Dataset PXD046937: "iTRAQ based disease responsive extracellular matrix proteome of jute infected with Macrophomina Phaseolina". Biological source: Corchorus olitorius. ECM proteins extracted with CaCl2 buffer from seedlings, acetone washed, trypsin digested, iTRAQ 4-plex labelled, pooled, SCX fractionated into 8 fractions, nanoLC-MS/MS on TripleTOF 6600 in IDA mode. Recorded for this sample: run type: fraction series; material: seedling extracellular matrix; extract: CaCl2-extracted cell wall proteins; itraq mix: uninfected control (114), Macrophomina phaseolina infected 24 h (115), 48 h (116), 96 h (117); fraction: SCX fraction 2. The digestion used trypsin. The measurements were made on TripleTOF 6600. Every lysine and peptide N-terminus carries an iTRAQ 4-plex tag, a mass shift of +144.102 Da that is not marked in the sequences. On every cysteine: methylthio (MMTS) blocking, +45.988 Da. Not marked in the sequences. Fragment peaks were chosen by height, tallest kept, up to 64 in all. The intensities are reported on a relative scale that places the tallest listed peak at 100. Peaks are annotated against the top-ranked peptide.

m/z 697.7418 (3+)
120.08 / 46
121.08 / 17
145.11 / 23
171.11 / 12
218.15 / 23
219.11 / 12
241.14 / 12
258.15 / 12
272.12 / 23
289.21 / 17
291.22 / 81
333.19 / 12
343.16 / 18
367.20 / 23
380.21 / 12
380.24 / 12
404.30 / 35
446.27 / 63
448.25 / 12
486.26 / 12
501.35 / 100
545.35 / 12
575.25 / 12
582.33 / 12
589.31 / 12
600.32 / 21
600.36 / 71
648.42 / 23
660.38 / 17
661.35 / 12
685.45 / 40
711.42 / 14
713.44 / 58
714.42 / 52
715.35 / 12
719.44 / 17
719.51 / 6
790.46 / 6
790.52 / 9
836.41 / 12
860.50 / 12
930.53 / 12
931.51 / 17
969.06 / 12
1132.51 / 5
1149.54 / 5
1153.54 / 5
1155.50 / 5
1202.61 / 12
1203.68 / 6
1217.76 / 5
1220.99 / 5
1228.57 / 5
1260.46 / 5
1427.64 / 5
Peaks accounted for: {"404.30": "y2 +LK", "501.35": "y3 +P", "648.42": "y4 +F", "719.44": "y5 +A", "333.19": "b2 +TS", "446.27": "b3 +L", "600.36": "b5 +PG", "713.44": "b6 +I", "860.50": "b7 +F", "582.33": "b5-H2O", "343.16": "int(AVGD)", "120.08": "imm(F)", "145.11": "intact tag"}
Interpretation: TSLPGIFAVGDVAAFPLK, probability 99%
Molecular formula: C94[13C]6H159N21[15N]2O25
Monoisotopic mass: 2090.2019 Da
Mass error: +0.8 ppm
Cleavages seen: 9 of 17
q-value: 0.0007
From protein: monodehydroascorbate reductase (NADH) (COLO4_08367, A0A1R3KGC0)
Neutral mass: 2090.204 Da